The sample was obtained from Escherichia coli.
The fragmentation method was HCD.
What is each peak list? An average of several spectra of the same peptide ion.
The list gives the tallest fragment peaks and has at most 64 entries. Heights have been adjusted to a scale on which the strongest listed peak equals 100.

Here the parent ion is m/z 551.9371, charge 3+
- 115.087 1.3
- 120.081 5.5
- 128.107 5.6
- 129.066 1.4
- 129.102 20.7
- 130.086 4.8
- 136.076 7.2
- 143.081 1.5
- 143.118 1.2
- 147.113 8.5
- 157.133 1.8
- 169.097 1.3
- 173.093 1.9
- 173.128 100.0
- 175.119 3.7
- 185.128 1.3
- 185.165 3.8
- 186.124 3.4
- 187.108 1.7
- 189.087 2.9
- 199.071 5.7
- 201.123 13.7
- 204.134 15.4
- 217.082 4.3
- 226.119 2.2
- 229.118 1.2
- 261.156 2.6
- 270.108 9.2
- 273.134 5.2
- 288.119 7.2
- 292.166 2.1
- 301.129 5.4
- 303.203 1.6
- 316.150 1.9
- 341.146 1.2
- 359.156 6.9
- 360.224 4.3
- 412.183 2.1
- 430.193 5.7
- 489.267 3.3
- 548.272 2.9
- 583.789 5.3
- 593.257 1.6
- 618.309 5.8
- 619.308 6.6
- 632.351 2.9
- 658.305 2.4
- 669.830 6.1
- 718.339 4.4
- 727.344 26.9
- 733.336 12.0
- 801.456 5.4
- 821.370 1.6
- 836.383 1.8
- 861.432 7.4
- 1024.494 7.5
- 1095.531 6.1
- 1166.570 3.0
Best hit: SIDTAAAYKN(+0.98)EEGVGK
How sure: near certain
Other possibilities: nothing close
PTMs: deamidation on N10
Molecular formula: C70H112N18O28
Cleavages seen: 14 of 15
Protein: Methylglyoxal reductase DkgA (dkgA, Q46857)
Position in protein: 44-59
Organism: Escherichia coli
Residues the ladder does not order: S1-I2
Annotated peaks: 115.09 -> int. AA-CO, 129.10 -> y1-H2O+, 130.09 -> y1-NH3+, 136.08 -> Y immonium, 143.08 -> int. AA, 147.11 -> y1+, 173.09 -> int. TA, 173.13 -> a2+, 186.12 -> y2-H2O+, 187.11 -> y2-NH3+, 189.09 -> int. DT-CO, 199.07 -> int. DT-H2O, 201.12 -> b2+, 204.13 -> y2+, 217.08 -> int. DT, 229.12 -> int. ID, 270.11 -> int. DTA-H2O, 288.12 -> int. DTA, 292.17 -> int. YK, 303.20 -> y3+, 316.15 -> b3+, 359.16 -> int. DTAA, 360.22 -> y4+, 489.27 -> y5+, 548.27 -> y10++, 583.79 -> y11++, 618.31 -> y6+, 619.31 -> y12++, 669.83 -> y13++, 718.34 -> y14-H2O++, 727.34 -> y14++, 733.34 -> y7+, 861.43 -> y8+, 1024.49 -> y9+, 1095.53 -> y10+, 1166.57 -> y11+